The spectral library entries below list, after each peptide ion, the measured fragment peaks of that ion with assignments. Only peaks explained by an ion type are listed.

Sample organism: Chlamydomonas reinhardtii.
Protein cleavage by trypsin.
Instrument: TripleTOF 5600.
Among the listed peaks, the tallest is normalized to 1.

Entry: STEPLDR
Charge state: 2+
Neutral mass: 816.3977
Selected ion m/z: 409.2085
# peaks
161.090	0.03 <a2>
171.075	0.12 <b2-H2O>
175.118	0.06 <y1>
189.086	0.12 <b2>
250.646	0.09 <y4++>
290.141	0.12 <y2>
300.120	0.12 <b3-H2O>
400.197	0.09 <prec-H2O++>
403.227	0.06 <y3>
483.262	0.03 <y4-NH3>
500.286	1.00 <y4>
629.330	0.44 <y5>
Est. probability: 0.95